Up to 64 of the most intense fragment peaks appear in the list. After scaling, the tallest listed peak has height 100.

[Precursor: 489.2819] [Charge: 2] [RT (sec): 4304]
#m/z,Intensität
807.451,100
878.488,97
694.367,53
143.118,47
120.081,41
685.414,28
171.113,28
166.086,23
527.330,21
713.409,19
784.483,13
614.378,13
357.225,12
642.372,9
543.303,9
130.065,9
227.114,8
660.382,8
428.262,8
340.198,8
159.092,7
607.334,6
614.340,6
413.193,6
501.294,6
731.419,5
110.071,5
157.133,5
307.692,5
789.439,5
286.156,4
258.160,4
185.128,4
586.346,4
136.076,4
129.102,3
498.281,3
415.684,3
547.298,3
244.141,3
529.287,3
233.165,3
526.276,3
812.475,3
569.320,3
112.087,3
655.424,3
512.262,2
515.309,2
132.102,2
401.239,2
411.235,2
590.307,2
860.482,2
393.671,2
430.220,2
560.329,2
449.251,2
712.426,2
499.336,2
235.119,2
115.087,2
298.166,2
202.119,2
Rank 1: VALSRWVF (99%)
PTMs: none
Error: -0.2 ppm
Bonds covered: 7 of 7
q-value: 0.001
Species: Homo sapiens
Measured neutral mass: 976.549 Da
Ions assigned:
y1	166.086
y4	607.334
y5	694.367
y6	807.451
y7	878.488
b2	171.113
b5	527.330
b6	713.409
b7	812.475
y4-17	590.307
y6-18	789.439
y7-18	860.482
a2	143.118
a5	499.336
a6	685.414
a7	784.483
int(AL-28)	157.133
int(AL)	185.128
int(SR)	244.141
int(WV-28)	258.160
int(WV)	286.156
int(LSR)	357.225
int(ALSR)	428.262
int(SRW)	430.220
int(SRWV)	529.287
int(LSRW)	543.303
imm(R-17)	112.087
imm(F)	120.081
imm(W)	159.092

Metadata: The origin of the sample is Homo sapiens. Frozen tumor tissue homogenized in CHAPS lysis buffer; MHC I complexes immunoprecipitated with W6/32 antibody beads, acid-eluted, peptides desalted on C18 stage tips; label-free nanoLC-MS/MS (C18, positive mode) on Q Exactive HF or Orbitrap Exploris 480. Sample conditions: material: lung tumor tissue; clinical group: non-small cell lung carcinoma; extract: MHC class I immunoprecipitation (W6/32), eluted peptides. No protease was added before measurement.